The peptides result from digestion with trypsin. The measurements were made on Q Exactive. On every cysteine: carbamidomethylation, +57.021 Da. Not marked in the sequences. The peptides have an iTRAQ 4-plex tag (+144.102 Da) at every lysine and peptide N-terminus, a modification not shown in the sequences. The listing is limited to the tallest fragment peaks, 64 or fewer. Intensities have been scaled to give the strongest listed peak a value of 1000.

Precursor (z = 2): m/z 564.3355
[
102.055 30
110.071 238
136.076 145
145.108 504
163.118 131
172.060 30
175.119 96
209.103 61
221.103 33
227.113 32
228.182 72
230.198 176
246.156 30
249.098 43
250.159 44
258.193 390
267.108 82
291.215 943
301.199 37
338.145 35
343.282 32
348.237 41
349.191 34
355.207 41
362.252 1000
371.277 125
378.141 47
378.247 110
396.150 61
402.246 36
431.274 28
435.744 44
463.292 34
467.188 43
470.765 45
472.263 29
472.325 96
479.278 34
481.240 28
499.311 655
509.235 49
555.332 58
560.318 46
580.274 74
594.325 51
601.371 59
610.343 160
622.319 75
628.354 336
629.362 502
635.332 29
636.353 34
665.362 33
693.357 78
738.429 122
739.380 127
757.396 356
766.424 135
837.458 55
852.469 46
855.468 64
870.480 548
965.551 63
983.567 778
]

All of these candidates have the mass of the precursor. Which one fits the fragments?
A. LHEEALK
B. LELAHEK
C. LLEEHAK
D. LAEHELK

Answer: C
Matched b and y ions per candidate: 5 for A, 6 for B, 12 for C and 5 for D.

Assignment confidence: secure
Peak labels: 362.252 = y2+, 291.215 = y1+, 499.311 = y3+, 870.480 = y6+, 145.108 = intact tag, 629.362 = b4+, 258.193 = b1+, 757.396 = y5+, 628.354 = y4+, 110.071 = immonium H, 230.198 = a1+, 610.343 = y4-H2O+, 766.424 = b5+, 739.380 = y5-H2O+, 371.277 = b2+, 738.429 = a5+, 472.325 = a3+, 267.108 = int EH, 209.103 = int HA, 396.150 = int EEH, 601.371 = a4+, 555.332 = prec-H2O++, 837.458 = b6+, 509.235 = int LEEH, 378.141 = int EEH-H2O, 852.469 = y6-H2O+, 435.744 = y6++, 249.098 = int EH-H2O, 467.188 = int EEHA, 338.145 = int EHA, 343.282 = a2+, 102.055 = immonium E